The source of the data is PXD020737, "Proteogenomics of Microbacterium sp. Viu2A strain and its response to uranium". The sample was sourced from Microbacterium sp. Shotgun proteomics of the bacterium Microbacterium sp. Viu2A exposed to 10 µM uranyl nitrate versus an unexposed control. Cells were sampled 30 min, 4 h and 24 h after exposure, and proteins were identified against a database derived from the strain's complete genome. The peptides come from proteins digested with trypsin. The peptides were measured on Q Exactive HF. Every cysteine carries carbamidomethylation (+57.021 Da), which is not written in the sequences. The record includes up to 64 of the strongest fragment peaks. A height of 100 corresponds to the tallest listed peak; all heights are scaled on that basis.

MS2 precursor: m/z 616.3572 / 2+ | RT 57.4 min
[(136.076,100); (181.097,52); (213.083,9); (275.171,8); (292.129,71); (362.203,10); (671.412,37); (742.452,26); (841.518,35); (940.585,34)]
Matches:
- YQVVAPIVSQK	99%
Mods: none
Calculated mass: 1230.6972 Da
Mass error: +2.1 ppm
Matched intensity: 84%
Protein match: UvrABC system protein A (uvrA, A0AAJ5VDV8)
Observed mass: 1230.700 Da
Residues the ladder does not order: Y1-Q2, P6-V8, Q10-K11
Annotated peaks:
ion	m/z
y2+	275.17
y3+	362.20
y6+	671.41
y7+	742.45
y8+	841.52
y9+	940.59
b2+	292.13
Y immonium	136.08